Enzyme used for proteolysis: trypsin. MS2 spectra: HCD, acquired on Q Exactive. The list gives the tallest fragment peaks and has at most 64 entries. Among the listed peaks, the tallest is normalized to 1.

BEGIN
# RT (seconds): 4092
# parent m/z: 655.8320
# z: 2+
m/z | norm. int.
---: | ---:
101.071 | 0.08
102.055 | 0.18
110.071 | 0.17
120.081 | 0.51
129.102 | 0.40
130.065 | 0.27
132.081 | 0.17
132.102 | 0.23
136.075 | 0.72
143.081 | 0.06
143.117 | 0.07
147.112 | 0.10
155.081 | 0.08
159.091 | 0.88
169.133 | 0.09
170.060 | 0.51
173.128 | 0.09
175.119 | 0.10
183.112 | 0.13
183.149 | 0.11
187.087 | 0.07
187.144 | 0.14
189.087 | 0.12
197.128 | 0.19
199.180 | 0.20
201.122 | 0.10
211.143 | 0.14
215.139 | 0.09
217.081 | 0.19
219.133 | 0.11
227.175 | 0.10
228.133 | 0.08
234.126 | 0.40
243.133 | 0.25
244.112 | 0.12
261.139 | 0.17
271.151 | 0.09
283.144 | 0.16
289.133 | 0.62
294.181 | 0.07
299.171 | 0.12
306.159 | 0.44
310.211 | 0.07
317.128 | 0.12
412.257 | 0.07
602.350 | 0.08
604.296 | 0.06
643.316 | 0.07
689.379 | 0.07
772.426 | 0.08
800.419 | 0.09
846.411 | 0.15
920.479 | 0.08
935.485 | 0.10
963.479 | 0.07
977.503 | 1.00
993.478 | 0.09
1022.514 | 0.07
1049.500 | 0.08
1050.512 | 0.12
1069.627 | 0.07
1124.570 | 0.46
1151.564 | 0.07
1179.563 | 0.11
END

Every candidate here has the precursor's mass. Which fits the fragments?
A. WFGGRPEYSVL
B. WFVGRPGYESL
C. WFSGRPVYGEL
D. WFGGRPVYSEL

Result: D, WFGGRPVYSEL.

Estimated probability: 99%
Labelled peaks:
  132.102 y1 +L
  920.479 y8
  977.503 y9 +G
  1124.570 y10 +F
  604.296 b5
  800.419 b7 +PV
  963.479 b8 +Y
  1050.512 b9 +S
  1179.563 b10 +E
  243.133 y2-H2O
  306.159 a2
  772.426 a7
  935.485 a8
  1022.514 a9
  1151.564 a10
  169.133 internal PV-CO
  189.087 internal SE-CO
  197.128 internal PV
  217.081 internal SE
  271.151 internal GGR
  102.055 imm(E)
  120.081 imm(F)
  136.075 imm(Y)
  159.091 imm(W)